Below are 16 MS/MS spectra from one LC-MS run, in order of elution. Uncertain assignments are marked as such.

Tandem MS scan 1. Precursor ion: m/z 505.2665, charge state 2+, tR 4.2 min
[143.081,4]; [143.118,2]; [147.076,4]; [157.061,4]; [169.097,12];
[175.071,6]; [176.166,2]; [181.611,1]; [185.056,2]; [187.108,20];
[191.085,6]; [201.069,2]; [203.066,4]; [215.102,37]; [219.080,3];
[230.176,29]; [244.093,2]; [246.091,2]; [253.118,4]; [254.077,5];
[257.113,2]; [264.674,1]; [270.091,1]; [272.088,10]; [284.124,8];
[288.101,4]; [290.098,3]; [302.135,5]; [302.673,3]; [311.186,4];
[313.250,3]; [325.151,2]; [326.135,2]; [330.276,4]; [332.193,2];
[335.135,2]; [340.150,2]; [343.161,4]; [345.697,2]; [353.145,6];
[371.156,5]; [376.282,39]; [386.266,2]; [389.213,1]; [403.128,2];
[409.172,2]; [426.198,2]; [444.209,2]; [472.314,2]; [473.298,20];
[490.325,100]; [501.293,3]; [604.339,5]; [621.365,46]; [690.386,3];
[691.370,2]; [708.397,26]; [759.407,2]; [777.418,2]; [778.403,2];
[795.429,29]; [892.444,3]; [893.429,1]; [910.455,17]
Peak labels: {"376.282": "y1 +K[+229.1629]", "490.325": "y2 +N", "621.365": "y3 +M", "708.397": "y4 +S", "795.429": "y5 +S", "910.455": "y6 +D", "215.102": "b2 +VD", "302.135": "b3 +S", "472.314": "y2-H2O", "473.298": "y2-NH3", "604.339": "y3-NH3", "690.386": "y4-H2O", "691.370": "y4-NH3", "345.697": "y4-H2O^2", "777.418": "y5-H2O", "778.403": "y5-NH3", "389.213": "y5-H2O^2", "892.444": "y6-H2O", "893.429": "y6-NH3", "284.124": "b3-H2O", "371.156": "b4-H2O", "187.108": "a2", "147.076": "SS-CO internal", "157.061": "SS-H2O internal", "175.071": "SS internal", "185.056": "DS-H2O internal", "191.085": "SM-CO internal", "201.069": "SM-H2O internal", "203.066": "DS internal", "219.080": "SM internal", "246.091": "MN internal", "272.088": "DSS-H2O internal", "290.098": "DSS internal"}
Best hit: VDSSMNK[+229.1629] (confident)
Molecular formula: C38[13C]4H73N10[15N]O15S | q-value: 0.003

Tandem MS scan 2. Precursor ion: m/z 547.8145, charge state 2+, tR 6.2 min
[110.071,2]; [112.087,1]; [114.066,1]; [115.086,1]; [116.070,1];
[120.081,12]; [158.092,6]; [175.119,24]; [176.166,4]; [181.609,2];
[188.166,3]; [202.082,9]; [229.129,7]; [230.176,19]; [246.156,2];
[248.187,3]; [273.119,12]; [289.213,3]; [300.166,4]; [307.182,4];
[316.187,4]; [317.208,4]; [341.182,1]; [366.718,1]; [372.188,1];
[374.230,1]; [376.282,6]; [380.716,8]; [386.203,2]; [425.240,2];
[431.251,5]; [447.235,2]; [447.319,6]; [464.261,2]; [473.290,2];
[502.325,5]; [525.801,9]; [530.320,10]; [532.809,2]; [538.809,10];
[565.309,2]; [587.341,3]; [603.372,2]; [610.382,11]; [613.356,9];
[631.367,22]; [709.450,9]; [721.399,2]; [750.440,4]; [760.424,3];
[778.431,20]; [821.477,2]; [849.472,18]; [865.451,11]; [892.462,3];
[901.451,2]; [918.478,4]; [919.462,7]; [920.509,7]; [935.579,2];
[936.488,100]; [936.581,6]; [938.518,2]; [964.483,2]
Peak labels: {"175.119": "y1 +R", "246.156": "y2 +A", "464.261": "y4 +FA", "565.309": "y5 +T", "721.399": "y7 +GV", "317.208": "b1 +[+229.1629]-S", "374.230": "b2 +G", "431.251": "b3 +G", "530.320": "b4 +V", "631.367": "b5 +T", "778.431": "b6 +F", "849.472": "b7 +A", "920.509": "b8 +A", "158.092": "y1-NH3", "229.129": "y2-NH3", "300.166": "y3-NH3", "447.235": "y4-NH3", "380.716": "y8-H2O^2", "613.356": "b5-H2O", "760.424": "b6-H2O", "289.213": "a1", "502.325": "a4", "603.372": "a5", "750.440": "a6", "821.477": "a7", "538.809": "parent-H2O^2", "112.087": "imm R-NH3", "120.081": "imm F"}
Best hit: [+229.1629]-SGGVTFAAR (confident)
Molecular formula: C45[13C]4H80N13[15N]O14 | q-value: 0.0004

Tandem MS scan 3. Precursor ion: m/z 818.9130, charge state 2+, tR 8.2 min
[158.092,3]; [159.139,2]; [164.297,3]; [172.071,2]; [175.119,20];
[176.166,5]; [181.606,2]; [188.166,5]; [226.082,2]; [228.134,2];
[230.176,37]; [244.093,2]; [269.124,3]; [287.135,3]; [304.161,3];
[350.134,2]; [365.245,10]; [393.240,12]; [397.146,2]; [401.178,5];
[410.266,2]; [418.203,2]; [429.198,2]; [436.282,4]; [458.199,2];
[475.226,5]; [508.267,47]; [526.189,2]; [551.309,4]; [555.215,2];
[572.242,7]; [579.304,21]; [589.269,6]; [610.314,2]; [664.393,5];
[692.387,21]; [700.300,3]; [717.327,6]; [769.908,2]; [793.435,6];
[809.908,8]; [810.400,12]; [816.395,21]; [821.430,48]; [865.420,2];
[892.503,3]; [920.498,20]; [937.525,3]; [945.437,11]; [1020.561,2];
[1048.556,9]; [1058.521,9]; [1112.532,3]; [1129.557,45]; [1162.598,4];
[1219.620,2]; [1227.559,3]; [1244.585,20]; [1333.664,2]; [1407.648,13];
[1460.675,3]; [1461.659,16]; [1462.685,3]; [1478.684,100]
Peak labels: {"175.119": "y1 +R", "304.161": "y2 +E", "418.203": "y3 +N", "475.226": "y4 +G", "589.269": "y5 +N", "717.327": "y6 +Q", "816.395": "y7 +V", "945.437": "y8 +E", "1058.521": "y9 +L", "1129.557": "y10 +A", "1244.585": "y11 +D", "393.240": "b1 +[+229.1629]-Y", "508.267": "b2 +D", "579.304": "b3 +A", "692.387": "b4 +L", "821.430": "b5 +E", "920.498": "b6 +V", "1048.556": "b7 +Q", "1162.598": "b8 +N", "1219.620": "b9 +G", "1333.664": "b10 +N", "1462.685": "b11 +E", "158.092": "y1-NH3", "287.135": "y2-NH3", "401.178": "y3-NH3", "458.199": "y4-NH3", "572.242": "y5-NH3", "700.300": "y6-NH3", "1112.532": "y10-NH3", "1227.559": "y11-NH3", "365.245": "a1", "551.309": "a3", "892.503": "a6", "1020.561": "a7", "809.908": "parent-H2O^2", "810.400": "parent-NH3^2", "172.071": "NG internal", "226.082": "NE-H2O internal", "228.134": "VQ internal", "244.093": "NE internal", "429.198": "DALE internal"}
Best hit: [+229.1629]-YDALEVQNGNER (confident)
Molecular formula: C66[13C]4H110N19[15N]O25 | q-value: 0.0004

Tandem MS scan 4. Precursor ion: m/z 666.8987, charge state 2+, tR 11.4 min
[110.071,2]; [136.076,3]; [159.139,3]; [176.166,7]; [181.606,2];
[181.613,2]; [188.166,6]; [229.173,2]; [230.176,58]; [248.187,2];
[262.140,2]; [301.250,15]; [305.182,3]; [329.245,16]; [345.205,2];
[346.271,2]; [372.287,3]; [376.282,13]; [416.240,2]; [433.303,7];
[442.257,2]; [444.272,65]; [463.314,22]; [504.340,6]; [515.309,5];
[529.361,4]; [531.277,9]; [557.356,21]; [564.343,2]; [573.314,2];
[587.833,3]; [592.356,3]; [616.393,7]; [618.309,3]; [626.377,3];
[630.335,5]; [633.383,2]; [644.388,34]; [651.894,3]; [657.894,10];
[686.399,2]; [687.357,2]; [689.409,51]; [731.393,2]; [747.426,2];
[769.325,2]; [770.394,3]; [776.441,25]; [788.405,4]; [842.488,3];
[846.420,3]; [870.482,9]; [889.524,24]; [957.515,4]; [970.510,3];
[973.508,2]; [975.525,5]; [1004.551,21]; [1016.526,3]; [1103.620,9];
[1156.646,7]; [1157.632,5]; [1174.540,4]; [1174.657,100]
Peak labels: {"376.282": "y1 +K[+229.1629]", "463.314": "y2 +S", "592.356": "y3 +E", "689.409": "y4 +P", "345.205": "y4^2", "776.441": "y5 +S", "889.524": "y6 +L", "1004.551": "y7 +D", "329.245": "b1 +[+229.1629]-V", "444.272": "b2 +D", "557.356": "b3 +L", "644.388": "b4 +S", "870.482": "b6 +PE", "957.515": "b7 +S", "626.377": "b4-H2O", "301.250": "a1", "529.361": "a3", "616.393": "a4", "842.488": "a6", "657.894": "parent-H2O^2"}
Best hit: [+229.1629]-VDLSPESK[+229.1629] (confident)
Molecular formula: C53[13C]8H103N11[15N]2O19 | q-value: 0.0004

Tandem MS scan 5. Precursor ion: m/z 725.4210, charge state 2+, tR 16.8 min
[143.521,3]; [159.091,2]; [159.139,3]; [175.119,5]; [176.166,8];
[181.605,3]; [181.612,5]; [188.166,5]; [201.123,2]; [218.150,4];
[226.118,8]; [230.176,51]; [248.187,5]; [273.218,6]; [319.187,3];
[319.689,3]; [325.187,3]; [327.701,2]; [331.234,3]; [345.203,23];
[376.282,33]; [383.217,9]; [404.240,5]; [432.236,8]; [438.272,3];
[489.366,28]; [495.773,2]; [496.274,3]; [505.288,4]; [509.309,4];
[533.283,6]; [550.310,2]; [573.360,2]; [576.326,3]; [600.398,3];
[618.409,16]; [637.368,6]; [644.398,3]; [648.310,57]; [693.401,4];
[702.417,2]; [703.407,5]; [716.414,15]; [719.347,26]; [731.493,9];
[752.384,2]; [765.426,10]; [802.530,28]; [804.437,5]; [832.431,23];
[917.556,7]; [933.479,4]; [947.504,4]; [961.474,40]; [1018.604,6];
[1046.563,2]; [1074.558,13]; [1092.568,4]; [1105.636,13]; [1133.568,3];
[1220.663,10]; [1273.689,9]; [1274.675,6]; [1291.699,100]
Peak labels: {"376.282": "y1 +K[+229.1629]", "489.366": "y2 +L", "618.409": "y3 +E", "731.493": "y4 +L", "802.530": "y5 +A", "917.556": "y6 +D", "1018.604": "y7 +T", "1105.636": "y8 +S", "345.203": "b1 +[+229.1629]-D", "432.236": "b2 +S", "533.283": "b3 +T", "648.310": "b4 +D", "719.347": "b5 +A", "832.431": "b6 +L", "961.474": "b7 +E", "1074.558": "b8 +L", "600.398": "y3-H2O", "404.240": "a2", "505.288": "a3", "804.437": "a6", "933.479": "a7", "1046.563": "a8", "716.414": "parent-H2O^2"}
Best hit: [+229.1629]-DSTDALELK[+229.1629] (confident)
Molecular formula: C57[13C]8H110N12[15N]2O22 | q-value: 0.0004

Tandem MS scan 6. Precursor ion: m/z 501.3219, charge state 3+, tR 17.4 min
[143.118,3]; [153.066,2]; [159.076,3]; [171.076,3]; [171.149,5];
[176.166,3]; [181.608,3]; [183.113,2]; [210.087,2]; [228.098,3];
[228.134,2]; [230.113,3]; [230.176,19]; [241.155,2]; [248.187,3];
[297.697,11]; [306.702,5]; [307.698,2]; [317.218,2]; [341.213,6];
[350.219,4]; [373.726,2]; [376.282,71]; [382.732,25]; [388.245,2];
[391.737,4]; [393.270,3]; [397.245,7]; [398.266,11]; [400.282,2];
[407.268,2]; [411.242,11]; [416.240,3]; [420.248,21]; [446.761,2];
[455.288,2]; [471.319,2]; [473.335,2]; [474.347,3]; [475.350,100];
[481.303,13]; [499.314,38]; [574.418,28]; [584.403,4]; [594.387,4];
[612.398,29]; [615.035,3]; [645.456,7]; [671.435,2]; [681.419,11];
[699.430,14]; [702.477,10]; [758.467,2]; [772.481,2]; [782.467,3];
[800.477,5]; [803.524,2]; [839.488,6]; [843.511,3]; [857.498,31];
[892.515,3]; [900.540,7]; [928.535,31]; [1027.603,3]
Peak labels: {"376.282": "y1 +K[+229.1629]", "475.350": "y2 +V", "574.418": "y3 +V", "645.456": "y4 +A", "702.477": "y5 +G", "803.524": "y6 +T", "398.266": "b2 +[+229.1629]-PA", "499.314": "b3 +T", "612.398": "b4 +L", "699.430": "b5 +S", "800.477": "b6 +T", "857.498": "b7 +G", "928.535": "b8 +A", "1027.603": "b9 +V", "481.303": "b3-H2O", "594.387": "b4-H2O", "681.419": "b5-H2O", "782.467": "b6-H2O", "839.488": "b7-H2O", "471.319": "a3", "584.403": "a4", "671.435": "a5", "772.481": "a6", "900.540": "a8", "159.076": "TG internal", "228.134": "GAV internal", "230.113": "TGA internal"}
Best hit: [+229.1629]-PATLSTGAVVK[+229.1629] (confident)
Molecular formula: C62[13C]8H122N14[15N]2O19 | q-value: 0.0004

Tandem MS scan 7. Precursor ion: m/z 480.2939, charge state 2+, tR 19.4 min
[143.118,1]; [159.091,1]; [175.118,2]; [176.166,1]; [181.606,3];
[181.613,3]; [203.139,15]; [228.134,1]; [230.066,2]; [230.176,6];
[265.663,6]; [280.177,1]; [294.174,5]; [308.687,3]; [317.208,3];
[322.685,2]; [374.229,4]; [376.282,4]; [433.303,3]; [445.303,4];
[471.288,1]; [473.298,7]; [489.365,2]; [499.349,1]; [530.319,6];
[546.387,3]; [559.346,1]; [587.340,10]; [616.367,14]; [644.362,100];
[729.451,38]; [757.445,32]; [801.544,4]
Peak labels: {"203.139": "y2 +LA", "317.208": "b1 +[+229.1629]-S", "374.229": "b2 +G", "473.298": "b3 +V", "530.319": "b4 +G", "587.340": "b5 +G", "644.362": "b6 +G", "757.445": "b7 +I", "445.303": "a3", "559.346": "a5", "616.367": "a6", "729.451": "a7", "471.288": "parent-H2O^2"}
Best hit: [+229.1629]-SGVGGGILA (confident)
Molecular formula: C39[13C]4H75N10[15N]O13 | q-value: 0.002

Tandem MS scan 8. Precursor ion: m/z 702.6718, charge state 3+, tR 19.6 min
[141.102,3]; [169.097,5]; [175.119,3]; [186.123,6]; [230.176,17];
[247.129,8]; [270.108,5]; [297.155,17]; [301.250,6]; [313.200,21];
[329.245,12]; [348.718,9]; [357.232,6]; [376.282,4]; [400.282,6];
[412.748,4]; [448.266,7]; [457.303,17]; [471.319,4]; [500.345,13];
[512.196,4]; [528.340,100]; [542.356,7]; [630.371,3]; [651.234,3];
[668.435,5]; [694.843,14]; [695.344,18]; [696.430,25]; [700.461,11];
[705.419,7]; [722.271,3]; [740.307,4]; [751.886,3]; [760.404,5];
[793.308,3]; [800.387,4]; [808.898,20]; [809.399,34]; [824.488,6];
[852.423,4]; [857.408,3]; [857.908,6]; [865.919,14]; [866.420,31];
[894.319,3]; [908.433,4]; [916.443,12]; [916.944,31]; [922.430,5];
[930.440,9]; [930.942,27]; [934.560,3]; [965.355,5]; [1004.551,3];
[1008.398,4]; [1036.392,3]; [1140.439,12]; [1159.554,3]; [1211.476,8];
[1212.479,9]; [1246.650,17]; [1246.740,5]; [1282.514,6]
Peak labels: none made
Best hit: unidentified

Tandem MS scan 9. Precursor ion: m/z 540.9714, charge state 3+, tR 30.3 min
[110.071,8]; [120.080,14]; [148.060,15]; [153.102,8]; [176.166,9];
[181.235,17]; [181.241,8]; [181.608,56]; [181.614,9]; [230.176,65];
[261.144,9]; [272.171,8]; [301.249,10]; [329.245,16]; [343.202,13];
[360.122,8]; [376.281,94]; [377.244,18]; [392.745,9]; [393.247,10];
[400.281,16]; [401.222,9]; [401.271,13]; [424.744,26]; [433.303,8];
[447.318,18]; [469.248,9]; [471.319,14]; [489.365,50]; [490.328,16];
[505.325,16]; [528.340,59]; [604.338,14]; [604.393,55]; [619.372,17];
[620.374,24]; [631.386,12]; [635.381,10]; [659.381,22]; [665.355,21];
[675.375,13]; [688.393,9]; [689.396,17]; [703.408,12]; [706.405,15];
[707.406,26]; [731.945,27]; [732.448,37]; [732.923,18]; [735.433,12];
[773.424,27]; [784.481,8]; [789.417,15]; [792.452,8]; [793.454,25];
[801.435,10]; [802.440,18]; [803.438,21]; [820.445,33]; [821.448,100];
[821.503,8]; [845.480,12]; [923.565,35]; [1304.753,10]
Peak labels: {"376.281": "y1 +K[+229.1629]", "489.365": "y2 +L", "604.393": "y3 +D", "735.433": "y4 +M", "329.245": "b1 +[+229.1629]-V", "400.281": "b2 +A", "471.319": "b3 +A", "528.340": "b4 +G", "675.375": "b5 +M[+15.9949]", "789.417": "b6 +N", "301.249": "a1"}
Best hit: [+229.1629]-VAAGM[+15.9949]NPMDLK[+229.1629] (tentative) or [+229.1629]-VAAGMNPM[+15.9949]DLK[+229.1629] (tentative)
Same sequence; the site is what is uncertain.

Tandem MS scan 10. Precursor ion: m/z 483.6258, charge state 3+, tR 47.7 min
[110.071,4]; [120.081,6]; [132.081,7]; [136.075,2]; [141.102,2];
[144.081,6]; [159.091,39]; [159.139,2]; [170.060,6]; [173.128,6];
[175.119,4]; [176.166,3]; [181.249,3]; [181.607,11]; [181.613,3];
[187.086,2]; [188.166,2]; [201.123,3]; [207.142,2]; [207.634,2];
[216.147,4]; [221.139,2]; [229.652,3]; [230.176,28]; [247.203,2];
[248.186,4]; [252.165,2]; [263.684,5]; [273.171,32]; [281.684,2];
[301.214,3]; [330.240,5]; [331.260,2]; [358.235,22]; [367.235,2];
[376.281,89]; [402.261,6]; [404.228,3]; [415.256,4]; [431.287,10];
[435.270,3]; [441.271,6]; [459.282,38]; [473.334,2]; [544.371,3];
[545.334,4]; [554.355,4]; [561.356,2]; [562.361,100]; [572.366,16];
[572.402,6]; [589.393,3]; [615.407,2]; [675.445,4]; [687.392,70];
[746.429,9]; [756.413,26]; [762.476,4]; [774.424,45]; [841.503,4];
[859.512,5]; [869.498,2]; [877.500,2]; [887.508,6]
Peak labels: {"376.281": "y1 +K[+229.1629]", "562.361": "y2 +W", "281.684": "y2^2", "675.445": "y3 +L", "762.476": "y4 +S", "877.500": "y5 +D", "358.235": "b1 +[+229.1629]-Q", "459.282": "b2 +T", "572.366": "b3 +L", "687.392": "b4 +D", "774.424": "b5 +S", "887.508": "b6 +L", "545.334": "y2-NH3", "273.171": "y2-NH3^2", "441.271": "b2-H2O", "554.355": "b3-H2O", "756.413": "b5-H2O", "869.498": "b6-H2O", "330.240": "a1", "431.287": "a2", "544.371": "a3", "746.429": "a5", "859.512": "a6", "159.091": "imm W"}
Best hit: [+229.1629]-QTLDSLWK[+229.1629] (confident)
Molecular formula: C61[13C]8H111N13[15N]2O18 | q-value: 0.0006

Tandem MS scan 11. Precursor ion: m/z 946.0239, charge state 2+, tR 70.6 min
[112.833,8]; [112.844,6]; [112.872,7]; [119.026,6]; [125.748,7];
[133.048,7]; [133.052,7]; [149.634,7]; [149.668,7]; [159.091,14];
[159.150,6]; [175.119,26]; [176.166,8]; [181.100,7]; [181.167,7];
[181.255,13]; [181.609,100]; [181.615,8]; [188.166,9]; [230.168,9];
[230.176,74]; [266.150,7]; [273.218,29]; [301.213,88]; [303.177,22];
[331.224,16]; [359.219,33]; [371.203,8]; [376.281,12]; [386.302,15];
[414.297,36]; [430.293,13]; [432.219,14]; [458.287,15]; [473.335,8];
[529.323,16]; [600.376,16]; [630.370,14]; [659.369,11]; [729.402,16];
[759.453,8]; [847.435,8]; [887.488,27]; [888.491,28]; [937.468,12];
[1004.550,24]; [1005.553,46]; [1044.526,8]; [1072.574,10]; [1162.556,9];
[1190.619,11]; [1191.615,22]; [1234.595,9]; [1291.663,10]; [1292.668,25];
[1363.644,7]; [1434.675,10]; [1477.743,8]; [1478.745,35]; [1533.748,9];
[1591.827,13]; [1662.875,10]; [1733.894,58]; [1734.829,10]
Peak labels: {"175.119": "y1 +R", "1004.550": "y9", "1190.619": "y11 +GE", "1291.663": "y12 +T", "1477.743": "y13 +W", "301.213": "b1 +[+229.1629]-A", "414.297": "b2 +I", "600.376": "b3 +W", "887.488": "b6 +TGE", "371.203": "y3-NH3", "386.302": "a2", "159.091": "imm W", "888.491": "b6 M+1"}
Best hit: [+229.1629]-AIWTGEPSVIYGNVR (fairly confident)
Molecular formula: C84[13C]4H136N21[15N]O24 | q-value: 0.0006

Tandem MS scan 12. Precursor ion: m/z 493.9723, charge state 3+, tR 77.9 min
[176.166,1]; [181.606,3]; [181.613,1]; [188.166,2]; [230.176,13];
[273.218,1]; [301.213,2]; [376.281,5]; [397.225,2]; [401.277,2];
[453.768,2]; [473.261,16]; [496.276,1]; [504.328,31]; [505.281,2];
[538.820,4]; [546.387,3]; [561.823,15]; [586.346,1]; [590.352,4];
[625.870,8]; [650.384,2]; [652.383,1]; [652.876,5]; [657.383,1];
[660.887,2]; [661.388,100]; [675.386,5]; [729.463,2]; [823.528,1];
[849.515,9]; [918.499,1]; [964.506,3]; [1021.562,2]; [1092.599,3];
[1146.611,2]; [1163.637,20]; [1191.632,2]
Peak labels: none made
Best hit: no reliable match

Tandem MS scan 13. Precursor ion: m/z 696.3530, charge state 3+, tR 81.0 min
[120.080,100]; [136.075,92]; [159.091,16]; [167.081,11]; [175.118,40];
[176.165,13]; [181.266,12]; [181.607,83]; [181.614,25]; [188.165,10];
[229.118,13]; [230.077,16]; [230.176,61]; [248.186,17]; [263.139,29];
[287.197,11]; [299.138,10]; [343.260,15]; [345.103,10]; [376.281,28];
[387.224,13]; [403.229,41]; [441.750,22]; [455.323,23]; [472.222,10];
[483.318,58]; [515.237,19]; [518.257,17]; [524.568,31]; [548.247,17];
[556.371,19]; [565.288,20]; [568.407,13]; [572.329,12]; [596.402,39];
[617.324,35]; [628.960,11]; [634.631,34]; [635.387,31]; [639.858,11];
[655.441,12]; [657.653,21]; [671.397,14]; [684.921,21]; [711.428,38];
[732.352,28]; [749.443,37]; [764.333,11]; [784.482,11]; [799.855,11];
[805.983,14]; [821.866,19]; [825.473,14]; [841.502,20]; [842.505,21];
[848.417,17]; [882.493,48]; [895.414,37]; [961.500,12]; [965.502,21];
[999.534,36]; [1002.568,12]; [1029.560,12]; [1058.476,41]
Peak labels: {"175.118": "y1 +R", "403.229": "y3 +LD", "518.257": "y4 +D", "617.324": "y5 +V", "732.352": "y6 +D", "895.414": "y7 +Y", "1058.476": "y8 +Y", "287.197": "b1 +[+229.1629]-G", "483.318": "b3 +PV", "596.402": "b4 +I", "711.428": "b5 +D", "825.473": "b6 +N", "882.493": "b7 +G", "1029.560": "b8 +F", "455.323": "a3", "568.407": "a4", "229.118": "ID internal", "230.077": "DN internal", "120.080": "imm F", "136.075": "imm Y"}
Best hit: [+229.1629]-GPVIDNGFYYDVDLDR (confident)
Molecular formula: C92[13C]4H140N21[15N]O30 | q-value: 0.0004

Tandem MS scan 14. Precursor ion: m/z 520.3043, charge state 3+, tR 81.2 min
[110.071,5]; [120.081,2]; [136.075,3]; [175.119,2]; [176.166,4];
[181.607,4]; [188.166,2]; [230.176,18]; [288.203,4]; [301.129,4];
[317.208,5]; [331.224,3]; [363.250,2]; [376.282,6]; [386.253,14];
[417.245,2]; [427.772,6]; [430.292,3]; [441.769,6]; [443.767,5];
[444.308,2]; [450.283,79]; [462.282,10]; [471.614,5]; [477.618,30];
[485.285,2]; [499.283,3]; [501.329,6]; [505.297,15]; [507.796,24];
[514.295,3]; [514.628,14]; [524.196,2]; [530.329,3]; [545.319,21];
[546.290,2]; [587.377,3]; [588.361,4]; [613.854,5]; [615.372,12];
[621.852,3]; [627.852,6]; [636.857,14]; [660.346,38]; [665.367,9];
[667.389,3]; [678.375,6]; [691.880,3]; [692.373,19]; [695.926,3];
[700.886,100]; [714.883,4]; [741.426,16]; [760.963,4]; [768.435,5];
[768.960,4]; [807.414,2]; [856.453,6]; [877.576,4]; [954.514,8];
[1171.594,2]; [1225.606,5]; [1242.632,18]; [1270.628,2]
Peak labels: none made
Best hit: no reliable match

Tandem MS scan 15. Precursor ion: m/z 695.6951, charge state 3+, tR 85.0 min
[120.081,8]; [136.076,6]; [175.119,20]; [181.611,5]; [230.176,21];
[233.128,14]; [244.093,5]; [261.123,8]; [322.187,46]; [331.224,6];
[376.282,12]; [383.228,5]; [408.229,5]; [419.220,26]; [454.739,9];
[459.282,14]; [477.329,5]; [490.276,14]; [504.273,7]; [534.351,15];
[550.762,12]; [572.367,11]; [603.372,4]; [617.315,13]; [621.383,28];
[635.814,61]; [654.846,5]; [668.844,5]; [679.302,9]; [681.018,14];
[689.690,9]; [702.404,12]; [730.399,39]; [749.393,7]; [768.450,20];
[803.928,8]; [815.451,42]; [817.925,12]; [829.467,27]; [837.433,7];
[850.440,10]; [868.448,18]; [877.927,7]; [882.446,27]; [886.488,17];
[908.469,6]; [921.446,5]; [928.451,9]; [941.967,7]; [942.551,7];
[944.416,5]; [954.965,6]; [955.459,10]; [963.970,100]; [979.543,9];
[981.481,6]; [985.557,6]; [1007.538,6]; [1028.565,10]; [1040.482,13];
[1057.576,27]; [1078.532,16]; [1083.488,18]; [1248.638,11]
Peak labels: {"175.119": "y1 +R", "322.187": "y2 +F", "749.393": "y6", "850.440": "y7 +T", "981.481": "y8 +M", "1078.532": "y9 +P", "1248.638": "y11 +AV", "877.927": "y15^2", "837.433": "b5", "908.469": "b6 +A", "1007.538": "b7 +V", "979.543": "a7", "689.690": "parent-H2O^3", "120.081": "imm F"}
Best hit: [+229.1629]-TQLQDAVPMTLGQEFR with a sodium ion in place of a proton (+21.982 Da); the site is not settled (fairly confident)

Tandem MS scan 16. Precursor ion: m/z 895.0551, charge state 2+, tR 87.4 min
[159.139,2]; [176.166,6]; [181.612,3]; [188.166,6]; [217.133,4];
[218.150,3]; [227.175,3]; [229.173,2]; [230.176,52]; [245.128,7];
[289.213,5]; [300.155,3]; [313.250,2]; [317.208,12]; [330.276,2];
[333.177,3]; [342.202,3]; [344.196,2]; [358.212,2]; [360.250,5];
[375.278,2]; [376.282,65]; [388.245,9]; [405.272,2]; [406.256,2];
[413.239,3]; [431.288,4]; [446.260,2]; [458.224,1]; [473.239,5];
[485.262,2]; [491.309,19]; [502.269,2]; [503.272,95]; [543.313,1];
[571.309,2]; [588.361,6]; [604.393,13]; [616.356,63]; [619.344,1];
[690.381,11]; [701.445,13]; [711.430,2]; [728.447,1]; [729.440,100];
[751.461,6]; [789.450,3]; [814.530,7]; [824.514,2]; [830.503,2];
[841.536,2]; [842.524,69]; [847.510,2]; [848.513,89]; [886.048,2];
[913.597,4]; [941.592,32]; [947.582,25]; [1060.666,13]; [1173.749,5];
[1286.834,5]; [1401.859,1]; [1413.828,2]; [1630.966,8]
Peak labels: {"376.282": "y1 +K[+229.1629]", "491.309": "y2 +D", "604.393": "y3 +I", "751.461": "y4 +F", "848.513": "y5 +P", "947.582": "y6 +V", "1060.666": "y7 +I", "1173.749": "y8 +L", "1286.834": "y9 +L", "1401.859": "y10 +D", "701.445": "y10^2", "317.208": "b1 +[+229.1629]-S", "388.245": "b2 +A", "503.272": "b3 +D", "616.356": "b4 +L", "729.440": "b5 +L", "842.524": "b6 +I", "941.592": "b7 +V", "1413.828": "b11", "830.503": "y5-H2O", "728.447": "y11-NH3^2", "485.262": "b3-H2O", "711.430": "b5-H2O", "824.514": "b6-H2O", "289.213": "a1", "360.250": "a2", "588.361": "a4", "814.530": "a6", "913.597": "a7", "886.048": "parent-H2O^2", "217.133": "PF-CO internal", "227.175": "LL internal", "245.128": "PF internal", "300.155": "ADL internal", "342.202": "DLL internal", "344.196": "VPF internal", "358.212": "PFI internal", "413.239": "ADLL internal"}
Best hit: [+229.1629]-SADLLIVPFIDK[+229.1629] (confident)
Molecular formula: C79[13C]8H143N15[15N]2O22 | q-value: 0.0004

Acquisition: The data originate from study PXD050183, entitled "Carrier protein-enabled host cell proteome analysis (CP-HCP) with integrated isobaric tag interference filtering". The sample analysed here came from Escherichia coli. DH5-alpha E. coli grown in LB, lysed, trypsin-digested, TMT-labelled and multiplexed with varying carrier proteome and BSA; analysed on Orbitrap Fusion by data-dependent MS2 or SPS-MS3 with real-time search. The sample: strain: DH5-alpha; material: cell lysate digest; medium: LB broth. The digestion used trypsin. Fragmentation: HCD; instrument: Orbitrap Fusion.